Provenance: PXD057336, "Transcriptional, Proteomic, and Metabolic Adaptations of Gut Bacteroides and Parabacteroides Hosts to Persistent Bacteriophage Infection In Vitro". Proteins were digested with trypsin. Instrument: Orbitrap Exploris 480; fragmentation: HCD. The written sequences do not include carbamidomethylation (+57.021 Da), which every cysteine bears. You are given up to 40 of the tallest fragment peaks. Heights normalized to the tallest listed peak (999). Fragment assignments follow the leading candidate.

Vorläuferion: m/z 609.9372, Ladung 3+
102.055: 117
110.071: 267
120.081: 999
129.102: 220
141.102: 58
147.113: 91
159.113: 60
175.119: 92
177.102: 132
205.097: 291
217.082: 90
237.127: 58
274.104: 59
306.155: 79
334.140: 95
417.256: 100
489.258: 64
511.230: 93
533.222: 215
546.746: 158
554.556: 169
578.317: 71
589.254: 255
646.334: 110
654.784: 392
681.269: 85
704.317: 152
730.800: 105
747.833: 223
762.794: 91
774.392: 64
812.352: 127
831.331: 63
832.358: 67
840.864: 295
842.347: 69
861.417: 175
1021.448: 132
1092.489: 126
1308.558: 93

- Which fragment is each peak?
  175.12,y1 +R
417.26,y4 +GGK
774.39,y7 +QND
861.42,y8 +S
1021.45,y9 +C
511.23,y9++
1092.49,y10 +A
546.75,y10++
1308.56,y12 +SE
654.78,y12++
704.32,y13++ +V
747.83,y14++ +S
812.35,y15++ +E
840.86,y16++ +G
205.10,b2 +FG
334.14,b3 +E
832.36,y16-NH3++
177.10,a2
217.08,int. ES
274.10,int. GES
102.06,imm E
120.08,imm F

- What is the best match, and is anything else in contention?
  FGESVSEACSQNDGGKR
Conf.: very strong, 99%

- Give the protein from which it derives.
  Bacterial alpha-L-rhamnosidase (BILFYP9_00381, A0A6N2R2B4, Bacteroides intestinalis), residues 123 to 139; it is shared, with other genes numbering 4.

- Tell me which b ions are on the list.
  b2 and b3.

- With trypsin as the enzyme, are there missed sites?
  Count: 1. Location: after K16.